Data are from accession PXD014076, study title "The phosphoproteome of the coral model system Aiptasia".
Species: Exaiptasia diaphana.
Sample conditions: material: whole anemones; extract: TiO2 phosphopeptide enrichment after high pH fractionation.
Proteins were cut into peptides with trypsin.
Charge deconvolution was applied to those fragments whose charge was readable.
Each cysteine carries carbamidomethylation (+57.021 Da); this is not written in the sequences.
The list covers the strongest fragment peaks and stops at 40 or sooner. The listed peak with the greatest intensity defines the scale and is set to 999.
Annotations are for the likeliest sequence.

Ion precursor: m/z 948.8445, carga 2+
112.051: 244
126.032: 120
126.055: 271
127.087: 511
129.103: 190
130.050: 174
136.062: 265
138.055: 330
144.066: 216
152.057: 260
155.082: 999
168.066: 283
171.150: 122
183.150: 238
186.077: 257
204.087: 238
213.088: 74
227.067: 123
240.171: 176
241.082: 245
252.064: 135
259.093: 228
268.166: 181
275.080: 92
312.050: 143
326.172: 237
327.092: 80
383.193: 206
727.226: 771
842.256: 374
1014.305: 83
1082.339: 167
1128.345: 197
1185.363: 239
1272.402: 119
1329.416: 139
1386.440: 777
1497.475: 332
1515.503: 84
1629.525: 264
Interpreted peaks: 327.092 y_4, 727.226 y_10, 842.256 y_11 +D, 1014.305 y_13 +GD, 1128.345 y_15 +GG, 1185.363 y_16 +G, 1272.402 y_17 +S, 1329.416 y_18 +G, 1386.440 y_19 +G, 1629.525 y_21 +DQ, 155.082 b_2 +GP, 268.166 b_3 +I, 383.193 b_4 +D, 252.064 y_3-H2O, 1497.475 y_20-NH3, 127.087 a_2, 240.171 a_3, 326.172 int(PID)
Best candidate: GPIDQGGSGGGGDDGGGGGDGGGD + a sodium ion in place of a proton (+21.982 Da) (site open)
ID confidence: 90%
Other candidates: none
Protein: LITAF domain-containing protein (A0A913WYK1) | Protein's organism: Exaiptasia diaphana